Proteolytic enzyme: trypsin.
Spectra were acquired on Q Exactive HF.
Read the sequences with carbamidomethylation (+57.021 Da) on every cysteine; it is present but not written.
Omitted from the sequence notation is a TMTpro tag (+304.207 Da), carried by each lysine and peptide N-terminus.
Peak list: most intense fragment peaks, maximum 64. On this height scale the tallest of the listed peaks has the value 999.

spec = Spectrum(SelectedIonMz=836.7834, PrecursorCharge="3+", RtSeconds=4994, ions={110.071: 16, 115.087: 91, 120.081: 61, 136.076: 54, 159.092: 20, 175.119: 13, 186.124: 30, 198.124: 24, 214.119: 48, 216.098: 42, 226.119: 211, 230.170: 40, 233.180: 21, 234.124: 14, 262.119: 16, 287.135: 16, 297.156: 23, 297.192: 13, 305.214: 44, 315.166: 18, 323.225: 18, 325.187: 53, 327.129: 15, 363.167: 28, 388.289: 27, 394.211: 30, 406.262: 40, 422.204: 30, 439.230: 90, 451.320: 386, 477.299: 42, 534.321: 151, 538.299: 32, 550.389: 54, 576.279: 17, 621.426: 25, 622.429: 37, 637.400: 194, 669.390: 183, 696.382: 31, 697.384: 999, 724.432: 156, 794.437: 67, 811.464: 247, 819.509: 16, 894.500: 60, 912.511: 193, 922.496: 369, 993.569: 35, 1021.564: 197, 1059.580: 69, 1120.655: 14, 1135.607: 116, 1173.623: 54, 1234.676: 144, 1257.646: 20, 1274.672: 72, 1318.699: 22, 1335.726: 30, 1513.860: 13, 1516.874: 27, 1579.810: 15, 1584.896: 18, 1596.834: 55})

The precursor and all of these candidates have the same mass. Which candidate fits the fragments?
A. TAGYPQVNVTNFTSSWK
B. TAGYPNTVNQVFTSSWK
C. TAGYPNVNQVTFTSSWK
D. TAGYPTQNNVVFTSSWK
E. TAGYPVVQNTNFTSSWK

Option: A; peptide: TAGYPQVNVTNFTSSWK.

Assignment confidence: 99%
Ions assigned: 120.081 imm(F); 136.076 imm(Y); 159.092 imm(W); 186.124 internal-VN-CO; 198.124 internal-PQ-CO; 214.119 internal-VN; 216.098 internal-TN; 226.119 internal-PQ; 234.124 internal-NF-CO; 262.119 internal-NF; 297.156 internal-NVT-H2O; 305.214 intact tag; 315.166 internal-NVT; 325.187 internal-PQV; 363.167 internal-TNF; 406.262 b1; 439.230 internal-PQVN; 451.320 y1; 477.299 b2; 534.321 b3; 538.299 internal-PQVNV; 637.400 y2; 669.390 a4; 697.384 b4; 724.432 y3; 794.437 b5; 811.464 y4; 894.500 y5-H2O; 912.511 y5; 922.496 b6; 993.569 a7; 1021.564 b7; 1059.580 y6; 1135.607 b8; 1173.623 y7; 1234.676 b9; 1257.646 y8-NH3; 1274.672 y8; 1318.699 b10-NH3; 1335.726 b10; 1579.810 b12-NH3; 1596.834 b12